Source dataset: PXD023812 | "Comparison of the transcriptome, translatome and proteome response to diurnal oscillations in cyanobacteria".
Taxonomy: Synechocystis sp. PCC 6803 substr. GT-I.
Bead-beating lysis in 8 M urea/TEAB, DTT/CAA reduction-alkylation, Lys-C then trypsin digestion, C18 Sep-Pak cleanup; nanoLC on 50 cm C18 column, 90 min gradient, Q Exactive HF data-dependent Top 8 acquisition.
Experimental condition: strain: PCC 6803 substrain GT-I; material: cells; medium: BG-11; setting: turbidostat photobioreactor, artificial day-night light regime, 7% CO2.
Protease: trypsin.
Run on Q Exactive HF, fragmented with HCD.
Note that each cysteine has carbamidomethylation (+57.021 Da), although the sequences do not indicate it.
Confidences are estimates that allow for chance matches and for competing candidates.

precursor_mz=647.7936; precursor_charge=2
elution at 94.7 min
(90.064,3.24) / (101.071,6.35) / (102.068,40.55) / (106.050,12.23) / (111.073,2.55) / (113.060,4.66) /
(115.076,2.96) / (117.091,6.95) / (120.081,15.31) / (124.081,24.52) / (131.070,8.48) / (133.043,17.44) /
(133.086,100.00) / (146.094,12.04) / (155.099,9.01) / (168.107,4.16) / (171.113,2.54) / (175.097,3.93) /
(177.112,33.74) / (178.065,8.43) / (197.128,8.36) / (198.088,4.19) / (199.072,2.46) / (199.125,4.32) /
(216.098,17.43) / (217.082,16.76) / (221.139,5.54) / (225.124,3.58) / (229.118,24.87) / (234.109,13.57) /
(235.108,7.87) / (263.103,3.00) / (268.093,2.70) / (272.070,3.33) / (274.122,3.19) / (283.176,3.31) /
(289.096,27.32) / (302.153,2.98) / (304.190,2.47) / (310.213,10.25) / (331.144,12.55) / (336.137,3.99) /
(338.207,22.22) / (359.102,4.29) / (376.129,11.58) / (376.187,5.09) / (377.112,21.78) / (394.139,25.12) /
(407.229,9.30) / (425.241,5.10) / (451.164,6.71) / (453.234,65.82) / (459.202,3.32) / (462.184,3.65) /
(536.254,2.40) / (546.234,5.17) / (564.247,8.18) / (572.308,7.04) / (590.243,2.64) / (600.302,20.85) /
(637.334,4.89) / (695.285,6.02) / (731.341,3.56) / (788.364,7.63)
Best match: (pyro)-QLIDFMGLCQS
Est. probability: 99%
Theoretical neutral mass: 1293.5733 Da | Precursor error: -0.5 ppm | Intensity explained: 49% | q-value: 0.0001 | Protein: Slr0773 protein (slr0773, Q55608) | Protein positions: 216-226 | Organism: Synechocystis sp. | Residues the ladder does not order: Q1-L2
Peak identities: 101.071 [immonium Q]; 106.050 [y1]; 120.081 [immonium F]; 133.043 [immonium C(cam)]; 197.128 [a2]; 216.098 [y2-H2O]; 217.082 [y2-NH3]; 225.124 [b2]; 234.109 [y2]; 302.153 [int. MGL]; 310.213 [a3]; 331.144 [int. GLC]; 336.137 [int. FMG]; 338.207 [b3]; 376.129 [y3-H2O]; 376.187 [int. IDF]; 377.112 [y3-NH3]; 394.139 [y3]; 425.241 [a4]; 451.164 [int. DFMG]; 453.234 [b4]; 459.202 [int. GLCQ]; 462.184 [int. MGLC]; 546.234 [y5-H2O]; 564.247 [y5]; 572.308 [a5]; 600.302 [b5]; 695.285 [y6]; 731.341 [b6]; 788.364 [b7]